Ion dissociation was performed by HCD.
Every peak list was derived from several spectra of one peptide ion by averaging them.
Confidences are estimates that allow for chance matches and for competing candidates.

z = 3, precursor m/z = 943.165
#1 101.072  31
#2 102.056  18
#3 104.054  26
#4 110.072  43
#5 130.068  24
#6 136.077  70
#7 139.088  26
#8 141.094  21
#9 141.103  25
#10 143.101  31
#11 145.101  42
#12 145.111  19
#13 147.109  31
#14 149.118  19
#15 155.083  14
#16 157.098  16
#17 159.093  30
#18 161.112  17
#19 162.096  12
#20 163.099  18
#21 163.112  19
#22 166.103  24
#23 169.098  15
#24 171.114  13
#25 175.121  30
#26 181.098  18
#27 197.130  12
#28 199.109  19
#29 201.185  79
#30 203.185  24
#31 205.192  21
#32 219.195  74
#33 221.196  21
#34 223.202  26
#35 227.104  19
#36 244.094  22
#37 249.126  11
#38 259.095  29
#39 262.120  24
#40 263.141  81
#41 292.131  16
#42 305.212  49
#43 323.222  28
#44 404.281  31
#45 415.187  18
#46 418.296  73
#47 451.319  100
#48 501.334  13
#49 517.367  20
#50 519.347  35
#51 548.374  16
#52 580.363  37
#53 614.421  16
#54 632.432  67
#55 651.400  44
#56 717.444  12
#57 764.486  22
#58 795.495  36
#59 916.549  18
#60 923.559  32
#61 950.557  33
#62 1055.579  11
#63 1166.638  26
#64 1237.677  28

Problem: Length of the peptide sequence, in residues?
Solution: 19 residues long.

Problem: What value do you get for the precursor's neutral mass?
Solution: 2826.473 Da = 3 × (m/z − 1.00728).

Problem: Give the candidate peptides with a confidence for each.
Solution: [iTRAQ8plex]-LTIYQQDAMTFNFGELAEK[iTRAQ8plex] (99%)

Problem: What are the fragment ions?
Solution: Imm-Q 101.072; Imm-E 102.056; Imm-M 104.054; Imm-Y 136.077; intact tag 305.212; b1 418.296; y1 451.319; b2-H2O 501.334; b2 519.347; y2 580.363; b3-H2O 614.421; b3 632.432; y3 651.400; y4 764.486; b4 795.495; b5 923.559; y6 950.557; b7 1166.638; b8 1237.677

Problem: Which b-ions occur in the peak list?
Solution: b1, b2, b3, b4, b5, b7 and b8.

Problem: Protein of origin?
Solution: Ribosomal RNA small subunit methyltransferase A (rsmA, P06992), residues 85 to 103.

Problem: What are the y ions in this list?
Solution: y1, y2, y3, y4 and y6.